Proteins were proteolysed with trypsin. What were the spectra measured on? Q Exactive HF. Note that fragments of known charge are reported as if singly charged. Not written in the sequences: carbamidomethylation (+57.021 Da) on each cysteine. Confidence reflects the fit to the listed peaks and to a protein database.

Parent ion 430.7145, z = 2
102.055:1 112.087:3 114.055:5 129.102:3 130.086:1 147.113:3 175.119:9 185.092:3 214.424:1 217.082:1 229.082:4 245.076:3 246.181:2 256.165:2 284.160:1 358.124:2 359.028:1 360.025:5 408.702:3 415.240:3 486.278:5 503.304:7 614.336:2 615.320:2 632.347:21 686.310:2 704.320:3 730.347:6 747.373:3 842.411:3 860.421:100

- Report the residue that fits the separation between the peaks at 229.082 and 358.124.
  The gap equals 129.042 and corresponds to glutamate (E), which has a residue mass of 129.043.

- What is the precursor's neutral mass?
  The value is 859.414 Da, the product of (m/z − 1.00728) and 2.

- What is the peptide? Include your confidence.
  [Acetyl]-ADEATRR [almost certain, 99%]

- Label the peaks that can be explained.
  860.421 prec
632.347 y5
175.119 y1
503.304 y4
730.347 y6-NH3
114.055 b1
486.278 y4-NH3
229.082 b2
747.373 y6
415.240 y3-NH3
112.087 immonium R-NH3
614.336 y5-H2O
615.320 y5-NH3
358.124 b3
686.310 b6
102.055 immonium E

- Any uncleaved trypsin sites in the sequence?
  The chain stayed uncut after R6, which makes 1.